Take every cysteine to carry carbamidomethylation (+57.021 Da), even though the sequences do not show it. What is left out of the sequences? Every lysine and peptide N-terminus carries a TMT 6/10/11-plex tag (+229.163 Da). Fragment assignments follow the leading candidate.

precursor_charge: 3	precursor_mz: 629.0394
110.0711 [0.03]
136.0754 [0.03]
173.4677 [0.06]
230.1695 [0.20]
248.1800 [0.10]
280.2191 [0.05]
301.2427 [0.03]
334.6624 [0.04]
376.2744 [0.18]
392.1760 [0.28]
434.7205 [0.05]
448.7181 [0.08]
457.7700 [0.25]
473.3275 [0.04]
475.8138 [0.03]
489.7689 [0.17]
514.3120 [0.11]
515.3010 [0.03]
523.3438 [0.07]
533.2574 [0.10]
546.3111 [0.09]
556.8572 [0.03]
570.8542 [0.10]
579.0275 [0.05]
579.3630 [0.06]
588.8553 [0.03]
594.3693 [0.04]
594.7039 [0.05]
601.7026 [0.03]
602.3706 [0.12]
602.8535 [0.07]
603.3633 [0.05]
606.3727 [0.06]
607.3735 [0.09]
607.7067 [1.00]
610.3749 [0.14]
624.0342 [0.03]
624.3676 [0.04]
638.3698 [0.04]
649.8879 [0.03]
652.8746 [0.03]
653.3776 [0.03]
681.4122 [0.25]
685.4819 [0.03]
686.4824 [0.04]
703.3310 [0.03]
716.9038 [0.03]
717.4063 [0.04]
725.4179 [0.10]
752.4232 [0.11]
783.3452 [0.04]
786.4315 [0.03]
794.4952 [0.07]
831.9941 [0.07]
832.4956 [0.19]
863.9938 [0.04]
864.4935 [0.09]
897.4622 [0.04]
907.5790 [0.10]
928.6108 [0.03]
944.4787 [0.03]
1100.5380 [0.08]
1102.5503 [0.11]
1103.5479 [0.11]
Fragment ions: y1 at 376.2744 | y2 at 523.3438 | y3 at 610.3749 | y4 at 681.4122 | y5 at 794.4952 | y6 at 907.5790 | b4²⁺ at 489.7689 | b5²⁺ at 546.3111 | b6²⁺ at 602.8535 | b7²⁺ at 638.3698 | parent-CH4SO³⁺ at 607.7067 | intact tag at 230.1695
Assignment: KM[Oxidation]EDLIASFK
Reliability: 99%
Other candidates: -
Theoretical neutral mass: 1884.0999 Da | Error: -1.9 ppm | Intensity explained: 41% | Bonds covered: 6 of 9 | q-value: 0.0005 | Species: Chaetomium thermophilum | Neutral mass: 1884.096 Da | Residues whose order the peaks leave open: K1-D4

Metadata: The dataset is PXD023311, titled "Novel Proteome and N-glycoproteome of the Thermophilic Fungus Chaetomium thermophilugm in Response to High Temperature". Species: Thermochaetoides thermophila. Sample conditions: strain: CGMCC 3.17990; material: mycelium; medium: CCM medium; time: 3 days growth; temperature: 30, 50 and 55 °C mixed in one TMT set; fraction: 11. Digest: trypsin. Recorded with HCD fragmentation (instrument: Q Exactive Plus).